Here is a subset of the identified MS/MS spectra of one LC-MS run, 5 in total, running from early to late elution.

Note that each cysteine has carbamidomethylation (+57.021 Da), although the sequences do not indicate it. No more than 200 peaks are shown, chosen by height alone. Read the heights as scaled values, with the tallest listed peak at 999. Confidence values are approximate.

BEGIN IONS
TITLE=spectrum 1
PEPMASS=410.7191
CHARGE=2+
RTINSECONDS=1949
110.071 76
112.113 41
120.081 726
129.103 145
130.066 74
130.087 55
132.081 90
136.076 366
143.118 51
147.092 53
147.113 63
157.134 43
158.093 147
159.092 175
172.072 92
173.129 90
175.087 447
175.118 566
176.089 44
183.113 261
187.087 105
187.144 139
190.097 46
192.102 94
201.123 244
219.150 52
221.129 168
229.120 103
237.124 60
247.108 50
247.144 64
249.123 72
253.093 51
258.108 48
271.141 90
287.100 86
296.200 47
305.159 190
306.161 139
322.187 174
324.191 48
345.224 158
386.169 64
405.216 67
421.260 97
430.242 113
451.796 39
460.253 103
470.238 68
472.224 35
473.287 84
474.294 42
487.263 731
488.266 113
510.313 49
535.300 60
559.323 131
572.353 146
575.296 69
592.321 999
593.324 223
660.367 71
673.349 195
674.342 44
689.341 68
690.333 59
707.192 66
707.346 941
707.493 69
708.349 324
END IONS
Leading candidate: LDGNVFR
P(correct): 99%
Alternatives: none found
Molecular formula: C36H57N11O11; Source protein: Leucine-rich repeat-containing protein 15 (LRRC15, Q8TF66); Residues: 356-362; Stretches of unproven order: none
Ions assigned:
| m/z | ion |
|---|---|
| 120.08 | imm(F) |
| 158.09 | y1-NH3 |
| 172.07 | internal-GN |
| 175.12 | y1 |
| 201.12 | a2 |
| 219.15 | internal-VF-CO |
| 229.12 | b2 |
| 247.14 | internal-VF |
| 271.14 | internal-GNV |
| 287.10 | internal-DGN |
| 305.16 | y2-NH3 |
| 322.19 | y2 |
| 386.17 | internal-DGNV |
| 421.26 | y3 |
| 535.30 | y4 |
| 575.30 | y5-NH3 |
| 592.32 | y5 |
| 593.32 | y5 isotope |
| 689.34 | y6-H2O |
| 690.33 | y6-NH3 |
| 707.35 | y6 |
| 708.35 | y6 isotope |

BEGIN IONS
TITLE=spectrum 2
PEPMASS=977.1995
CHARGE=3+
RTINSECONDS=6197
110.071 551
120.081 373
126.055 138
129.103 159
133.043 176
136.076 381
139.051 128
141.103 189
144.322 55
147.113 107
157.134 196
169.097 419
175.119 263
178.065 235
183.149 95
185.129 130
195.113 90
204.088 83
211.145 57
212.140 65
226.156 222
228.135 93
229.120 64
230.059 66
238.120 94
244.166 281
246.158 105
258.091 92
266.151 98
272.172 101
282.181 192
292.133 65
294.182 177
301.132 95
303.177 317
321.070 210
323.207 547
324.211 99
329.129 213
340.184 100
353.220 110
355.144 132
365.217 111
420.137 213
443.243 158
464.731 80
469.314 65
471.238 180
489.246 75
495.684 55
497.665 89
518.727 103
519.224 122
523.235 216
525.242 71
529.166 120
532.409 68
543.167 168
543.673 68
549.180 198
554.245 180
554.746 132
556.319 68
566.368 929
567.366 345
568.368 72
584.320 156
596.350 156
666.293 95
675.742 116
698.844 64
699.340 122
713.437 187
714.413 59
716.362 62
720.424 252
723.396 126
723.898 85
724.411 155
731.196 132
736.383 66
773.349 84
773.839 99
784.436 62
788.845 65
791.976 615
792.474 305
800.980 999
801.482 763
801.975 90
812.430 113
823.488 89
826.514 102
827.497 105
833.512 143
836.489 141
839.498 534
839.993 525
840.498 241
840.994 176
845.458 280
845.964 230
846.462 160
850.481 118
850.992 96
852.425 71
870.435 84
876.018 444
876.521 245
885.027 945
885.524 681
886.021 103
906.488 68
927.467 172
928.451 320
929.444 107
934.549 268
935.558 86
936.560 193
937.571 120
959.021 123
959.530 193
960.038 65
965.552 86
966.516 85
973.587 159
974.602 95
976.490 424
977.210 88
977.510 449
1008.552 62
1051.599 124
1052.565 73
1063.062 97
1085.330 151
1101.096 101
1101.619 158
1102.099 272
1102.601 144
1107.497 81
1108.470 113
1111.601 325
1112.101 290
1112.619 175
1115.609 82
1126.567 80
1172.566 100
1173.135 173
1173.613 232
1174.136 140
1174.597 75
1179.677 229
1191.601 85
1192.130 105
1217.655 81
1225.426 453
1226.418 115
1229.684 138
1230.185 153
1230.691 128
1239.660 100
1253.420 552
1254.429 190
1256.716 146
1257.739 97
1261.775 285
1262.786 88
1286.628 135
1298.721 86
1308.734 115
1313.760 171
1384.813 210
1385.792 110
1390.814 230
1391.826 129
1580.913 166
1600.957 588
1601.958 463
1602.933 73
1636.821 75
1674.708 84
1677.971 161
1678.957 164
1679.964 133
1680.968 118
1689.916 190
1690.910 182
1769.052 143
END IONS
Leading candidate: GLYHLN[Deamidated]LTVGGIPFHEKDLVQPINPR selected as M+1
P(correct): 90%
Alternatives: none found
Molecular formula: C135H210N36O37; Source protein: Growth arrest-specific protein 6 (GAS6, Q14393); Residues: 415-440; Stretches of unproven order: G1-H4, G10-I12, P13-F14, P22-N24
Ions assigned:
| m/z | ion |
|---|---|
| 110.07 | imm(H) |
| 120.08 | imm(F) |
| 136.08 | imm(Y) |
| 175.12 | y1 |
| 272.17 | y2 |
| 443.24 | a4 |
| 471.24 | b4 |
| 584.32 | b5 |
| 596.35 | y5 |
| 699.34 | b6 |
| 723.40 | y12^2+ |
| 723.90 | y12^2+ isotope |
| 724.41 | y6 |
| 784.44 | a7 |
| 812.43 | b7 |
| 823.49 | y7 |
| 845.46 | y14^2+ |
| 845.96 | y14^2+ isotope |
| 846.46 | y14^2+ 2nd isotope |
| 936.56 | y8 |
| 937.57 | y8 isotope |
| 959.02 | y17^2+ |
| 959.53 | y17^2+ isotope |
| 960.04 | y17^2+ 2nd isotope |
| 1008.55 | y18^2+ |
| 1051.60 | y9 |
| 1115.61 | y20^2+ |
| 1173.14 | y21^2+ |
| 1179.68 | y10 |
| 1229.68 | y22^2+ |
| 1230.19 | y22^2+ isotope |
| 1230.69 | y22^2+ 2nd isotope |
| 1239.66 | b12 |
| 1308.73 | y11 |
| 1689.92 | y14 |
| 1690.91 | y14 isotope |

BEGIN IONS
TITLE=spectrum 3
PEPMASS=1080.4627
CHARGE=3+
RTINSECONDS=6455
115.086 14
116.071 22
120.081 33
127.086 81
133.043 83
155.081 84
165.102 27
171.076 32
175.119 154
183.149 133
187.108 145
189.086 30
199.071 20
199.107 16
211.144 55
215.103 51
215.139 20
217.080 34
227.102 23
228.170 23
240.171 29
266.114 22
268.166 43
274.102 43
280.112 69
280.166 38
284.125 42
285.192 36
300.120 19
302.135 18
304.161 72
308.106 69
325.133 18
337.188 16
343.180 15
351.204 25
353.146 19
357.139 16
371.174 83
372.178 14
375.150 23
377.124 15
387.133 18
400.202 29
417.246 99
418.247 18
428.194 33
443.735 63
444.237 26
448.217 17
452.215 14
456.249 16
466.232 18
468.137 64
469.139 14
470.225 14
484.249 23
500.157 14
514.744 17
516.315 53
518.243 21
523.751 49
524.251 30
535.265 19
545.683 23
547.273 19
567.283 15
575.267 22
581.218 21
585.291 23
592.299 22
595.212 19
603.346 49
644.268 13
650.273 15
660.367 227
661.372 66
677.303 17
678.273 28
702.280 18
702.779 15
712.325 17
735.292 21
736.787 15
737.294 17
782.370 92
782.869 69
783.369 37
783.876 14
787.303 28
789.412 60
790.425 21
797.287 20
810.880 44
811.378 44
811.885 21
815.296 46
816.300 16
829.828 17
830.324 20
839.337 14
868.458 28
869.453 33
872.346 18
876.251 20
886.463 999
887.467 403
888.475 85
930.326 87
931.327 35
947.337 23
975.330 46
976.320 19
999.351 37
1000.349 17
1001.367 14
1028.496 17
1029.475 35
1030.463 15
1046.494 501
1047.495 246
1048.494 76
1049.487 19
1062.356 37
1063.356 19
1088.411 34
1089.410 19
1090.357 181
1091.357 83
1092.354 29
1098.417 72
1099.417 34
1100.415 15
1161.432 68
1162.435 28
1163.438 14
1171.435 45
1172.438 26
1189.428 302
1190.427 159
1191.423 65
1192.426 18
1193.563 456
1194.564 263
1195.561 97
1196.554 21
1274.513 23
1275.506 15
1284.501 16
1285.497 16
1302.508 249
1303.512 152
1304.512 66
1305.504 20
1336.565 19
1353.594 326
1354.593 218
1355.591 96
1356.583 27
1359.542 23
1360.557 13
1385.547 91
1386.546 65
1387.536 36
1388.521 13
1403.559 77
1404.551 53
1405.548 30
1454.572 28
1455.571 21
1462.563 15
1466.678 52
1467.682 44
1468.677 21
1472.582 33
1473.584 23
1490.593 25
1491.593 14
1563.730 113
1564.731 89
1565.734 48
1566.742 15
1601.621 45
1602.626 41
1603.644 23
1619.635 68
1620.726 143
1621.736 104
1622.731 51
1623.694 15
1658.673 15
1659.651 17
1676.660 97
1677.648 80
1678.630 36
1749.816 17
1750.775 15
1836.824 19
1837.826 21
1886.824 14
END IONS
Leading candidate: N[Deamidated]VSECSHDCVLTSEGPLCFCPEGSVLER
P(correct): 99%
Alternatives: none found
Molecular formula: C132H207N37O50S4; Source protein: Pro-epidermal growth factor (EGF, P01133); Residues: 404-431; Stretches of unproven order: N1-V2, E4-H7
Ions assigned:
| m/z | ion |
|---|---|
| 120.08 | imm(F) |
| 127.09 | internal-GP-CO |
| 133.04 | imm(C(cam)) |
| 155.08 | internal-GP |
| 171.08 | internal-TS-H2O |
| 175.12 | y1 |
| 183.15 | internal-PL-CO |
| 187.11 | a2 |
| 189.09 | internal-TS |
| 199.07 | internal-SE-H2O |
| 199.11 | internal-PE-CO |
| 211.14 | internal-PL |
| 215.10 | b2 |
| 215.14 | internal-LT |
| 217.08 | internal-SE |
| 227.10 | internal-PE |
| 268.17 | internal-GPL |
| 274.10 | internal-SEG |
| 280.11 | internal-CF-CO |
| 284.13 | b3-H2O |
| 302.14 | b3 |
| 304.16 | y2 |
| 308.11 | internal-CF |
| 371.17 | internal-PLC |
| 372.18 | internal-PLC isotope |
| 375.15 | internal-TSEG |
| 387.13 | internal-CPE |
| 417.25 | y3 |
| 418.25 | y3 isotope |
| 428.19 | internal-GPLC |
| 443.74 | y8^2+ |
| 444.24 | y8^2+ isotope |
| 468.14 | internal-CFC |
| 469.14 | internal-CFC isotope |
| 470.23 | internal-PEGSV |
| 500.16 | internal-CSHD |
| 514.74 | y9-H2O^2+ |
| 516.32 | y4 |
| 518.24 | internal-PLCF |
| 523.75 | y9^2+ |
| 524.25 | y9^2+ isotope |
| 545.68 | b9^2+ |
| 581.22 | internal-LCFC |
| 595.21 | b10^2+ |
| 603.35 | y5 |
| 660.37 | y6 |
| 661.37 | y6 isotope |
| 677.30 | y11^2+ |
| 678.27 | internal-PLCFC |
| 702.28 | b12^2+ |
| 702.78 | b12^2+ isotope |
| 736.79 | b13-H2O^2+ |
| 737.29 | b13-H2O^2+ isotope |
| 782.37 | y13^2+ |
| 782.87 | y13^2+ isotope |
| 783.37 | y13^2+ 2nd isotope |
| 783.88 | y13^2+ 3rd isotope |
| 787.30 | a7 |
| 789.41 | y7 |
| 797.29 | b7-H2O |
| 810.88 | y14^2+ |
| 811.38 | y14^2+ isotope |
| 811.89 | y14^2+ 2nd isotope |
| 815.30 | b7 |
| 816.30 | b7 isotope |
| 829.83 | b15-H2O^2+ |
| 830.32 | b15-NH3^2+ |
| 868.46 | y8-H2O |
| 886.46 | y8 |
| 887.47 | y8 isotope |
| 888.48 | y8 2nd isotope |
| 930.33 | b8 |
| 931.33 | b8 isotope |
| 1029.48 | y9-NH3 |
| 1046.49 | y9 |
| 1047.50 | y9 isotope |
| 1048.49 | y9 2nd isotope |
| 1062.36 | a9 |
| 1063.36 | a9 isotope |
| 1090.36 | b9 |
| 1091.36 | b9 isotope |
| 1092.35 | b9 2nd isotope |
| 1161.43 | a10 |
| 1162.44 | a10 isotope |
| 1163.44 | a10 2nd isotope |
| 1189.43 | b10 |
| 1190.43 | b10 isotope |
| 1191.42 | b10 2nd isotope |
| 1192.43 | b10 3rd isotope |
| 1193.56 | y10 |
| 1194.56 | y10 isotope |
| 1195.56 | y10 2nd isotope |
| 1274.51 | a11 |
| 1275.51 | a11 isotope |
| 1284.50 | b11-H2O |
| 1285.50 | b11-H2O isotope |
| 1302.51 | b11 |
| 1303.51 | b11 isotope |
| 1304.51 | b11 2nd isotope |
| 1336.57 | y11-NH3 |
| 1353.59 | y11 |
| 1354.59 | y11 isotope |
| 1355.59 | y11 2nd isotope |
| 1356.58 | y11 3rd isotope |
| 1385.55 | b12-H2O |
| 1386.55 | b12-H2O isotope |
| 1403.56 | b12 |
| 1404.55 | b12 isotope |
| 1405.55 | b12 2nd isotope |
| 1466.68 | y12 |
| 1467.68 | y12 isotope |
| 1468.68 | y12 2nd isotope |
| 1472.58 | b13-H2O |
| 1473.58 | b13-H2O isotope |
| 1490.59 | b13 |
| 1491.59 | b13 isotope |
| 1563.73 | y13 |
| 1564.73 | y13 isotope |
| 1565.73 | y13 2nd isotope |
| 1566.74 | y13 3rd isotope |
| 1601.62 | b14-H2O |
| 1602.63 | b14-H2O isotope |
| 1619.64 | b14 |
| 1676.66 | b15 |
| 1836.82 | y16 |
| 1837.83 | y16 isotope |

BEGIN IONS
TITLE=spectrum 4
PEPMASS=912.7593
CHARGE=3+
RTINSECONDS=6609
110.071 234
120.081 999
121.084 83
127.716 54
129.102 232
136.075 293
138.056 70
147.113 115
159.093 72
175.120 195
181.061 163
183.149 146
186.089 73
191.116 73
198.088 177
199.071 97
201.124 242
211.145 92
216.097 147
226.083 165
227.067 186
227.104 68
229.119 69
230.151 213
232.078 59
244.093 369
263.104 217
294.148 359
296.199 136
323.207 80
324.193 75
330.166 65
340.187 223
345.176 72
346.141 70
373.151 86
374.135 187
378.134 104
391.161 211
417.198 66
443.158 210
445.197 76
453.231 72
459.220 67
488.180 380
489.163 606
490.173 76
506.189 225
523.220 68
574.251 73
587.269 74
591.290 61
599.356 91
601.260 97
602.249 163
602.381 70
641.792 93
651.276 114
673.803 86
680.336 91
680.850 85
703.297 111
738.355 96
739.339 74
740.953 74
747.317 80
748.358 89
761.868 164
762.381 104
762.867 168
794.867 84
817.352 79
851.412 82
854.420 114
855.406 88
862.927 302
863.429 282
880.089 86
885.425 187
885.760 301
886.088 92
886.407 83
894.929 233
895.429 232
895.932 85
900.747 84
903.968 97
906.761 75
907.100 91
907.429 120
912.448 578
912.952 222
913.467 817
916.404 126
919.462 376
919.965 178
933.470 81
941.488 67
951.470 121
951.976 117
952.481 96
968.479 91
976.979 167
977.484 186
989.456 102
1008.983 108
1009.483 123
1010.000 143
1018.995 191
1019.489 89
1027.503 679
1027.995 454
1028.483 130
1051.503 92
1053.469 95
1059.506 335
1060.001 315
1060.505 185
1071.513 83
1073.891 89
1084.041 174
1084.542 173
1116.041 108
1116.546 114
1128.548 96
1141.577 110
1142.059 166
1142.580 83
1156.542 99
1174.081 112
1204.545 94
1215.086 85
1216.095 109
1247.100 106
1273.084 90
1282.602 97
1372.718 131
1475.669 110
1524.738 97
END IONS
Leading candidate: QDFN[Deamidated]ITDISLLEHRLECGANDM[Oxidation]K
P(correct): 90%
Alternatives: none found
Molecular formula: C114H182N32O42S2; Source protein: Uromodulin (UMOD, P07911); Residues: 319-341; Stretches of unproven order: Q1-D2, H13-C17, G18-A19, N20-D21
Ions assigned:
| m/z | ion |
|---|---|
| 110.07 | imm(H) |
| 120.08 | imm(F) |
| 121.08 | imm(F) isotope |
| 129.10 | y1-H2O |
| 147.11 | y1 |
| 216.10 | a2 |
| 226.08 | b2-H2O |
| 227.07 | b2-NH3 |
| 230.15 | y2-CH4SO |
| 244.09 | b2 |
| 294.15 | y2 |
| 330.17 | internal-N[Deamidated]IT |
| 345.18 | y3-CH4SO |
| 373.15 | b3-H2O |
| 374.14 | b3-NH3 |
| 378.13 | internal-DFN[Deamidated] |
| 391.16 | b3 |
| 417.20 | internal-TDIS |
| 445.20 | internal-N[Deamidated]ITD |
| 459.22 | y4-CH4SO |
| 488.18 | b4-H2O |
| 489.16 | b4-NH3 |
| 506.19 | b4 |
| 523.22 | y4 |
| 601.26 | b5-H2O |
| 602.25 | b5-NH3 |
| 651.28 | y6 |
| 673.80 | y11^2+ |
| 703.30 | b6-NH3 |
| 762.87 | y13-CH4SO^2+ |
| 794.87 | y13^2+ |
| 817.35 | b7-H2O |
| 851.41 | y14^2+ |
| 862.93 | y15-CH4SO^2+ |
| 863.43 | y15-CH4SO^2+ isotope |
| 886.41 | y15-NH3^2+ |
| 894.93 | y15^2+ |
| 895.43 | y15^2+ isotope |
| 895.93 | y15^2+ 2nd isotope |
| 906.76 | parent-H2O^3+ |
| 907.10 | parent-H2O^3+ isotope |
| 907.43 | parent-H2O^3+ 2nd isotope |
| 919.46 | y16-CH4SO^2+ |
| 919.97 | y16-CH4SO^2+ isotope |
| 951.47 | y16^2+ |
| 951.98 | y16^2+ isotope |
| 952.48 | y16^2+ 2nd isotope |
| 976.98 | y17-CH4SO^2+ |
| 977.48 | y17-CH4SO^2+ isotope |
| 1008.98 | y17^2+ |
| 1009.48 | y17^2+ isotope |
| 1027.50 | y18-CH4SO^2+ |
| 1059.51 | y18^2+ |
| 1060.00 | y18^2+ isotope |
| 1060.51 | y18^2+ 2nd isotope |
| 1084.04 | y19-CH4SO^2+ |
| 1084.54 | y19-CH4SO^2+ isotope |
| 1116.04 | y19^2+ |
| 1116.55 | y19^2+ isotope |
| 1247.10 | y21^2+ |
| 1282.60 | y11-CH4SO |
| 1475.67 | y12 |

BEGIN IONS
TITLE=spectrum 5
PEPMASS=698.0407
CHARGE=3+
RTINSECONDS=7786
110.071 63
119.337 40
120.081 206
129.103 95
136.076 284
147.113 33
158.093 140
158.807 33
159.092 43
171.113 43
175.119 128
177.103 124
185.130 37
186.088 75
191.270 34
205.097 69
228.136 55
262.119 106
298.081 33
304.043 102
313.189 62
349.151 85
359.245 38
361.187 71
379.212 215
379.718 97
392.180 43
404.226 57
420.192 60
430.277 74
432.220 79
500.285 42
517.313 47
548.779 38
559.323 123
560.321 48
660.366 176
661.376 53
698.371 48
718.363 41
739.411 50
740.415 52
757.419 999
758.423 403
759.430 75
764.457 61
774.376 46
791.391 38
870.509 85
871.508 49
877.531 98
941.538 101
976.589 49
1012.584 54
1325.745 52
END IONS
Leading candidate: GFGVAIVGN[Deamidated]YTAALPTEAALR
P(correct): 90%
Alternatives: none found
Molecular formula: C95H150N24O29; Source protein: N-acetylmuramoyl-L-alanine amidase (PGLYRP2, Q96PD5); Residues: 477-497; Stretches of unproven order: G1-F2, I6-T11, A19-L20
Ions assigned:
| m/z | ion |
|---|---|
| 120.08 | imm(F) |
| 136.08 | imm(Y) |
| 158.09 | y1-NH3 |
| 171.11 | internal-VA |
| 175.12 | y1 |
| 177.10 | a2 |
| 185.13 | internal-AI |
| 205.10 | b2 |
| 228.14 | internal-GVA |
| 262.12 | b3 |
| 359.25 | y3 |
| 361.19 | b4 |
| 379.21 | y7^2+ |
| 430.28 | y4 |
| 432.22 | b5 |
| 559.32 | y5 |
| 660.37 | y6 |
| 739.41 | y7-H2O |
| 757.42 | y7 |
| 758.42 | y7 isotope |
| 759.43 | y7 2nd isotope |
| 870.51 | y8 |
| 871.51 | y8 isotope |
| 941.54 | y9 |
| 1012.58 | y10 |

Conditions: The sample originates from Homo sapiens. Experimental condition: material: urine; method: Orbitrap Exploris 480, FAIMS 3 compensation voltages, 180 min gradient. Enzyme: trypsin. Fragmentation by HCD.